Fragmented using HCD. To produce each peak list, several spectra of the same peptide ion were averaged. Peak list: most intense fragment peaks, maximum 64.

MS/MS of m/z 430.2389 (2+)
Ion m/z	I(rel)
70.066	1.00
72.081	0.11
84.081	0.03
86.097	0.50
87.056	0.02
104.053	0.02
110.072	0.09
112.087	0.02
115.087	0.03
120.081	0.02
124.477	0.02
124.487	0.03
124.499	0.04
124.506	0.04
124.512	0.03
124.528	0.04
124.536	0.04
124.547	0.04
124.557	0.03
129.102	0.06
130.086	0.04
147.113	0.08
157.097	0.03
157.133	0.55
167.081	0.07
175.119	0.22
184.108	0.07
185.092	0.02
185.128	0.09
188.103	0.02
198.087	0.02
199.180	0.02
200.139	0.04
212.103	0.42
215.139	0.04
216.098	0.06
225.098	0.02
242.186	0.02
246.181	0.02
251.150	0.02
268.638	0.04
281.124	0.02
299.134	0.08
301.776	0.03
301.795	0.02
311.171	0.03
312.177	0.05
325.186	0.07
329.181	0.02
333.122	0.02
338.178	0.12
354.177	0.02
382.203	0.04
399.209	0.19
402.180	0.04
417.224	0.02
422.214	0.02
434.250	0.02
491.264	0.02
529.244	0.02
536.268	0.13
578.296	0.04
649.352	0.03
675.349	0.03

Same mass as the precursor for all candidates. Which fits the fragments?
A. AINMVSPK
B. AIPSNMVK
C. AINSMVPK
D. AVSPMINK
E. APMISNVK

B

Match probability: 99%
Labelled peaks:
70.066,immonium P
72.081,immonium V
84.081,immonium K-NH3
86.097,immonium L/I
87.056,immonium N
104.053,immonium M
129.102,y1-H2O+
130.086,y1-NH3+
147.113,y1+
157.097,int PS-CO
157.133,a2+
167.081,int PS-H2O
185.092,int PS
185.128,b2+
246.181,y2+
281.124,int PSN-H2O
299.134,int PSN
333.122,int SNM
338.178,y6++
491.264,y4+
529.244,int PSNMV
578.296,y5+
675.349,y6+